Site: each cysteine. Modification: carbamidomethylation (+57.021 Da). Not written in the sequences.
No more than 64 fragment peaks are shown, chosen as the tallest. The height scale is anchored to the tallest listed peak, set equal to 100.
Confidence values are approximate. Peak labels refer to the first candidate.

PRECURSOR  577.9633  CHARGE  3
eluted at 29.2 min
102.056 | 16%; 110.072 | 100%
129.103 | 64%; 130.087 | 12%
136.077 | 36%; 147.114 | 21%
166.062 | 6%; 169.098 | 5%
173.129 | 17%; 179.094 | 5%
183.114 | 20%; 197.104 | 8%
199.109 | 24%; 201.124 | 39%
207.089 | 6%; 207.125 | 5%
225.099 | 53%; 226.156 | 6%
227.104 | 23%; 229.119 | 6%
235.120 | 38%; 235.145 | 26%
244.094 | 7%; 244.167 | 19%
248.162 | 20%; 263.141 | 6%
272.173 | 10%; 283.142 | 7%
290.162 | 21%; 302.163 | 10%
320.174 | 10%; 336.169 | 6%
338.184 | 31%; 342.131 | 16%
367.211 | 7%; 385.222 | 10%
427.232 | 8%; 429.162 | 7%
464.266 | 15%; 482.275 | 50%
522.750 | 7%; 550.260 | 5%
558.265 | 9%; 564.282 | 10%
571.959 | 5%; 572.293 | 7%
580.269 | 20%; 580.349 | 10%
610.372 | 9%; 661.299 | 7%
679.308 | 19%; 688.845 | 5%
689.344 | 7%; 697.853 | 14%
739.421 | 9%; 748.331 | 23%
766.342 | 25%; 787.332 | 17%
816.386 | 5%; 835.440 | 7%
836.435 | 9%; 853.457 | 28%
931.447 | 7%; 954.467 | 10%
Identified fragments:
y1: 147.114
y2: 248.162
y3: 385.222
y4: 482.275
y5: 610.372
y6: 739.421
y7: 853.457
y7 2+: 427.232
y12 2+: 697.853
b2: 225.099
b3: 338.184
b5: 564.282
b6: 679.308
b7: 766.342
y1-H2O: 129.103
y1-NH3: 130.087
y3-H2O: 367.211
y4-H2O: 464.266
y7-H2O: 835.440
y7-NH3: 836.435
y12-H2O 2+: 688.845
y12-NH3 2+: 689.344
b2-H2O: 207.089
b3-H2O: 320.174
b6-H2O: 661.299
b7-H2O: 748.331
a2: 197.104
precursor-H2O 3+: 571.959
precursor-NH3 3+: 572.293
int SL-CO: 173.129
int SL-H2O: 183.114
int PE-CO: 199.109
int SL: 201.124
int PH-CO: 207.125
int KP: 226.156
int PE: 227.104
int PH: 235.120
int NE: 244.094
int PHT: 336.169
int PED: 342.131
int PEDS: 429.162
imm E: 102.056
imm H: 110.072
Suggested sequence: HSLPEDSINEKPHTK
ID confidence: firm, 99%
Could also be: n/a
Molecular formula: C74H118N22O26
Theoretical neutral mass: 1730.8588 Da
Error: +5.4 ppm
Share of listed intensity explained: 77%
Cleavages seen: 12 of 14
Observed mass: 1730.868 Da
Order not shown by the fragments: H1-S2, P4-E5

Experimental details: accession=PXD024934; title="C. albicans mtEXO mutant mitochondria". The material is from Candida albicans. Conditions of this sample: material: isolated mitochondria; extract: FASP trypsin digest. Proteolysis was carried out with trypsin. Fragment spectra were generated by HCD and measured on LTQ Orbitrap Elite.